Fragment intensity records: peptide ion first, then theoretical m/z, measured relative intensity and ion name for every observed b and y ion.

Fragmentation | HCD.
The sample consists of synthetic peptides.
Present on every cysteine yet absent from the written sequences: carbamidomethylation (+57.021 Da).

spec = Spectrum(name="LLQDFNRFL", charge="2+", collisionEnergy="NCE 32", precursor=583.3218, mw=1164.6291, masses=[132.102, 227.175, 279.170, 348.695, 355.234, 435.271, 444.240, 470.238, 526.780, 549.314, 696.383, 811.410, 887.473, 939.468, 1034.542, 1052.552], heights=[0.03, 0.18, 0.04, 0.01, 0.03, 0.07, 0.01, 0.03, 0.02, 0.18, 0.40, 0.71, 0.04, 1.00, 0.01, 0.15], ion=["y1", "b2", "y2", "y5++", "b3", "y3", "b7++", "y7++", "y8++", "y4", "y5", "y6", "b7", "y7", "b8", "y8"])

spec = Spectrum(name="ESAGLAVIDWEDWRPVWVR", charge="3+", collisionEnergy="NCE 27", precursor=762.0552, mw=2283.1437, masses=[175.119, 217.082, 345.140, 458.225, 499.788, 529.262, 557.301, 621.823, 656.388, 714.862, 772.376, 828.918, 878.452, 913.970, 970.513, 998.568, 999.023, 1034.542], heights=[0.03, 0.06, 0.05, 0.07, 0.16, 0.05, 0.02, 0.02, 0.03, 0.21, 0.27, 0.63, 0.68, 1.00, 0.16, 0.04, 0.23, 0.14], ion=["y1", "b2", "b4", "b5", "y7++", "b6", "y8++", "y9++", "y5", "y10++", "y11++", "y12++", "y13++", "y14++", "y15++", "y7", "y16++", "y17++"])

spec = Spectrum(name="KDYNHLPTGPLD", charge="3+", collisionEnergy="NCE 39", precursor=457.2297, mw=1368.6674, masses=[134.045, 244.129, 247.129, 329.651, 344.182, 386.193, 401.203, 407.193, 434.719, 482.248, 485.243, 513.754, 521.235, 562.280, 658.294, 771.378, 868.431, 1026.500], heights=[1.00, 0.05, 0.06, 0.34, 0.03, 0.27, 0.02, 0.03, 0.08, 0.02, 0.03, 0.22, 0.06, 0.02, 0.49, 0.57, 0.02, 0.05], ion=["y1", "b2", "y2", "b5++", "y3", "b6++", "y4", "b3", "b7++", "y9++", "b8++", "b9++", "b4", "b10++", "b5", "b6", "b7", "b9"])

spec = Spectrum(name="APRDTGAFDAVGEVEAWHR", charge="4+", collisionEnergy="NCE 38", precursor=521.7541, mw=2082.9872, masses=[169.097, 175.119, 271.140, 285.151, 299.651, 312.178, 325.198, 335.169, 349.672, 399.206, 408.704, 440.225, 463.728, 466.217, 492.238, 498.257, 541.273, 541.773, 569.294, 577.291, 598.294, 634.805, 669.331, 698.337, 797.405, 816.400, 926.448, 931.427, 983.469, 1002.464, 1082.538], heights=[0.04, 0.44, 0.06, 0.02, 0.05, 0.25, 0.04, 0.02, 0.04, 0.14, 0.02, 0.04, 0.06, 0.18, 0.37, 0.33, 0.04, 0.13, 0.53, 0.07, 0.51, 0.04, 1.00, 0.62, 0.39, 0.09, 0.10, 0.25, 0.63, 0.12, 0.07], ion=["b2", "y1", "b5++", "y4++", "b6++", "y2", "b3", "b7++", "y5++", "y6++", "b8++", "b4", "y7++", "b9++", "y8++", "y3", "b5", "y9++", "y4", "y10++", "b6", "y11++", "b7", "y5", "y6", "b8", "y7", "b9", "y8", "b10", "y9"])

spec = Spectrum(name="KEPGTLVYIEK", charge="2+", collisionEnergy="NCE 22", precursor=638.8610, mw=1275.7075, masses=[147.113, 258.145, 276.155, 355.198, 389.239, 501.287, 510.292, 513.267, 552.303, 565.808, 574.814, 626.351, 651.371, 725.419, 764.455, 865.503, 888.483, 922.524, 1001.567, 1019.577, 1130.609, 1148.620], heights=[0.04, 0.15, 0.04, 0.01, 0.01, 0.03, 0.30, 0.01, 0.06, 0.03, 0.11, 0.01, 0.05, 0.02, 0.03, 0.01, 0.02, 0.03, 0.05, 1.00, 0.06, 0.16], ion=["y1", "b2", "y2", "b3", "y3", "b9++", "y9++", "b5", "y4", "b10++", "y10++", "b6", "y5", "b7", "y6", "y7", "b8", "y8", "b9", "y9", "b10", "y10"])